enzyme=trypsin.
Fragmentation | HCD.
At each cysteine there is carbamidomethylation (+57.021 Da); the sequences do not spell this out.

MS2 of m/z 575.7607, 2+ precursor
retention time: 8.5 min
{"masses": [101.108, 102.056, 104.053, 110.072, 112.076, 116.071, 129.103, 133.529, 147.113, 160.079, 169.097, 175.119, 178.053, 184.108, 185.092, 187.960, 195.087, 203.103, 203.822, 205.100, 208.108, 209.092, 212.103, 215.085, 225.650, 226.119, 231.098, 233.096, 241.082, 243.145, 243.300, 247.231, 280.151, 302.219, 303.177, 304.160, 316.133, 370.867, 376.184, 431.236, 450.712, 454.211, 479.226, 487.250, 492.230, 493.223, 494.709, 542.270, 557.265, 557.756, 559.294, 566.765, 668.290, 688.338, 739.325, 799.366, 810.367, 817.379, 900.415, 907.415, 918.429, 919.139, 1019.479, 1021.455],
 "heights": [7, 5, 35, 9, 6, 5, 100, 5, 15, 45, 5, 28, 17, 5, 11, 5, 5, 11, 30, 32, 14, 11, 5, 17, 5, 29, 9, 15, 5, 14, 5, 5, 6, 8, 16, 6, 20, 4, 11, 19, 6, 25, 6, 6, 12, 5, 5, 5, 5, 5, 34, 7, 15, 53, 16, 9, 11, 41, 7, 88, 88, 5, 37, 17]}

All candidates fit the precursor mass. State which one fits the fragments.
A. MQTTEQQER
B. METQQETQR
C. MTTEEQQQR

MTTEEQQQR, choice C.

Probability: 0.99
Fragment assignments:
m/z 102.056: imm(E)
m/z 104.053: imm(M)
m/z 175.119: y1
m/z 185.092: TT-H2O internal
m/z 203.103: TT internal
m/z 205.100: a2
m/z 215.085: b2-H2O
m/z 231.098: TE internal
m/z 233.096: b2
m/z 280.151: y4^2+
m/z 303.177: y2
m/z 316.133: b3-H2O
m/z 431.236: y3
m/z 450.712: y7-H2O^2+
m/z 542.270: y4-NH3
m/z 559.294: y4
m/z 688.338: y5
m/z 799.366: y6-H2O
m/z 817.379: y6
m/z 900.415: y7-H2O
m/z 918.429: y7
m/z 1019.479: y8
Probably mixed in: KNPAAYENDK/2 at m/z 575.28, with y1 147.113, b2 243.145, y3 376.184, y5 668.290, y6 739.325, y7 810.367, y8 907.415, y9 1021.455